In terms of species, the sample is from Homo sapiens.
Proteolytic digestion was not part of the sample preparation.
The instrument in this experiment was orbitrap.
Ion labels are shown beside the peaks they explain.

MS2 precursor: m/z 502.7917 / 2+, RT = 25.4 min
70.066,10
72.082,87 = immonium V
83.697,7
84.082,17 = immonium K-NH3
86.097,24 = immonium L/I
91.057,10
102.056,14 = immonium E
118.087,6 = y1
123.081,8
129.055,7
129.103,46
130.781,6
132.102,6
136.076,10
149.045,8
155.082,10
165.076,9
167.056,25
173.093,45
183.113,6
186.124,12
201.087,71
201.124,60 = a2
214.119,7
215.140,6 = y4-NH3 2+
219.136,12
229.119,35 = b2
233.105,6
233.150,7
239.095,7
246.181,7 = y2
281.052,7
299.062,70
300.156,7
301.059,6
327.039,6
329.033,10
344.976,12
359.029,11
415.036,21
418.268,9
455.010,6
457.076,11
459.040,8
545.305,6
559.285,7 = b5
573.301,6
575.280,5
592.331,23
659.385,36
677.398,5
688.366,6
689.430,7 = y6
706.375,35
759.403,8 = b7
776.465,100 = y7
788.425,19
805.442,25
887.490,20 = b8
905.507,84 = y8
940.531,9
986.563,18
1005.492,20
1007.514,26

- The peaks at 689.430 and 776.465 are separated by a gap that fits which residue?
  The gap comes to 87.035. The residue that fits is serine (S), residue mass 87.032.

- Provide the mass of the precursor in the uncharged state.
  Multiplying (m/z − 1.00728) by 2 gives a neutral mass of 1003.569 Da.

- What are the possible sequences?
  1. VESSRISKV [near certain, 99%]
Likely also present: AEVNSSGKTI/2 at m/z 503.26, with y1 (132.102), b2 (201.087), y2 (233.150), b3 (300.156), y4 (418.268), y6 (592.331), y7 (706.375), y8 (805.442)